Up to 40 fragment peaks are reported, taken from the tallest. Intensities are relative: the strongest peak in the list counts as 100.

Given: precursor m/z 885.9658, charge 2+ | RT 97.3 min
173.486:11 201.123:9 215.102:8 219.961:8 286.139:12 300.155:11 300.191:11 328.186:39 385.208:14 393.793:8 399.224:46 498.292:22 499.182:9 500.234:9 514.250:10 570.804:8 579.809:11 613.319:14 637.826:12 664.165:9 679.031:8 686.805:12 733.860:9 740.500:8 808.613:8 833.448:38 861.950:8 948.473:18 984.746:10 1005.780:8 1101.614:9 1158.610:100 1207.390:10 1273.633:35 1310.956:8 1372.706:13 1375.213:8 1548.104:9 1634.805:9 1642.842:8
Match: VDIAVDPLDGTSLTAAGR
Confidence: good
Modifications: none; Molecular formula: C75H127N21O28; Monoisotopic mass: 1769.9159 Da; Matched intensity: 64%; Bonds covered: 7 of 17; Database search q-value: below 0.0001; Measured neutral mass: 1769.917 Da; Order not shown by the fragments: V1-D2, P7-L8, G10-R18
Assigned peaks:
173.486 11 n/a
201.123 9 int. SL
215.102 8 b2
219.961 8 n/a
286.139 12 int. AVD
300.155 11 int. DIA
300.191 11 a3
328.186 39 b3
385.208 14 n/a
393.793 8 n/a
399.224 46 b4
498.292 22 b5
499.182 9 n/a
500.234 9 n/a
514.250 10 n/a
570.804 8 y12-H2O²⁺
579.809 11 y12²⁺
613.319 14 b6
637.826 12 n/a
664.165 9 n/a
679.031 8 n/a
686.805 12 n/a
733.860 9 n/a
740.500 8 n/a
808.613 8 n/a
833.448 38 y9
861.950 8 n/a
948.473 18 y10
984.746 10 n/a
1005.780 8 n/a
1101.614 9 n/a
1158.610 100 y12
1207.390 10 n/a
1273.633 35 y13
1310.956 8 n/a
1372.706 13 y14
1375.213 8 n/a
1548.104 9 n/a
1634.805 9 n/a
1642.842 8 n/a

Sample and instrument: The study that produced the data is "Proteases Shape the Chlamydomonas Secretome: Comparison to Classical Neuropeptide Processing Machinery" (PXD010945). Organism: Chlamydomonas reinhardtii. The sample: material: soluble secretome of mating gametes; extract: SDS-PAGE gel slice, tryptic digest. Proteolysis: trypsin. Data were collected on Orbitrap Fusion.